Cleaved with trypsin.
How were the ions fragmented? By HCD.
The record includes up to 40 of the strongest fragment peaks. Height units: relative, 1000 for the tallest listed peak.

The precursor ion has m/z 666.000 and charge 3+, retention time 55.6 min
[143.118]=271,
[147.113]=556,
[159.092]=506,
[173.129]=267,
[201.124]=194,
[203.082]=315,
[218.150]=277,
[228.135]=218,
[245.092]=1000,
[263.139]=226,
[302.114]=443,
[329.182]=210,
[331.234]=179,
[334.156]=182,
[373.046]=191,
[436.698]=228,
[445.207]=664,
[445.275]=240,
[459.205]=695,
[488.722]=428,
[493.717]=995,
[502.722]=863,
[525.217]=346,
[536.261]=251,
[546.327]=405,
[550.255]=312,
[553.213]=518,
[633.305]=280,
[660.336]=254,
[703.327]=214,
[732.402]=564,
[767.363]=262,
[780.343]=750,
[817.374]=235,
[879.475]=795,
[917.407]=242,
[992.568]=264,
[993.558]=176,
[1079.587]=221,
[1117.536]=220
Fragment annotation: {"147.113": "y1", "159.092": "imm. W", "201.124": "y2-NH3", "218.150": "y2", "228.135": "IN internal", "245.092": "b2", "302.114": "b3", "329.182": "TNL internal", "331.234": "y3", "334.156": "FW internal", "445.275": "y4", "459.205": "b9++", "493.717": "b10-H2O++", "502.722": "b10++", "546.327": "y5", "550.255": "b11-H2O++", "553.213": "b6", "732.402": "y6", "767.363": "b14-H2O++", "780.343": "b8", "879.475": "y7", "917.407": "b9", "992.568": "y8", "1079.587": "y9", "1117.536": "b11"}
Sequence: FN(-17.03)GGGHINHSIFWTNLAK
Match confidence: favoured
Observed mass: 1994.978 Da